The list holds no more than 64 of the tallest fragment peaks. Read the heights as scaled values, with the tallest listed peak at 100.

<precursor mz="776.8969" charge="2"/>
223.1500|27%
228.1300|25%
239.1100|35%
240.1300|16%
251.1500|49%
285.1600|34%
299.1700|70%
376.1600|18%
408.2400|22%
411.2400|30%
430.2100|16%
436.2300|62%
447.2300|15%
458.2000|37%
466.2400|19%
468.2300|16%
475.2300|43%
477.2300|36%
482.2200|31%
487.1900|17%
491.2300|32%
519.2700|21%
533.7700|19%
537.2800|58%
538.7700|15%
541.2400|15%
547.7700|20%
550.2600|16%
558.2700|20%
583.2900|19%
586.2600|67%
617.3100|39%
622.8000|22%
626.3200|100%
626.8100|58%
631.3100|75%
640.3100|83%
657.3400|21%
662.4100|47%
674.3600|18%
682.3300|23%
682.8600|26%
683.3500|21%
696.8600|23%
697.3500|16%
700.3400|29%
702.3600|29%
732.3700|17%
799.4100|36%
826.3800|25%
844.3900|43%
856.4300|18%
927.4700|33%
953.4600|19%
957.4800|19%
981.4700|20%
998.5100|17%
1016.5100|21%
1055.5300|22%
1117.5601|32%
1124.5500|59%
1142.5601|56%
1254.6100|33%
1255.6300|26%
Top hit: NAIHTYVQAGSHIAA
Est. probability: 99%
Mods: none | Chemical formula: C68H105N21O21 | Mass error: -0.1 ppm | Matched intensity: 47% | Bonds covered: 12 of 14 | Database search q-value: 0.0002 | Protein match: Catalase (Cat, P04762) | Residues: 507-521 | Species: Rattus norvegicus | Precursor neutral mass: 1551.779 Da | Specificity: one end was not made by the enzyme
Peaks accounted for: 251.15 [internal IH] | 299.17 [b3] | 411.24 [y4] | 436.23 [b4] | 519.27 [b5-18] | 537.28 [b5] | 626.32 [y7] | 631.31 [b12-18^2+] | 640.31 [b12^2+] | 682.33 [b6-18] | 696.86 [b13^2+] | 700.34 [b6] | 732.37 [b14^2+] | 799.41 [b7] | 927.47 [b8] | 981.47 [b9-17] | 998.51 [b9] | 1016.51 [y10] | 1055.53 [b10] | 1117.56 [y11] | 1124.55 [b11-18] | 1142.56 [b11] | 1254.61 [y12]

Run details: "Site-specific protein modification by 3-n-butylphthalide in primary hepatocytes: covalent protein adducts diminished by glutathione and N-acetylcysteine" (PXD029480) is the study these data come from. Sample: Rattus norvegicus. The protease here was trypsin. Source instrument: Q Exactive HF-X.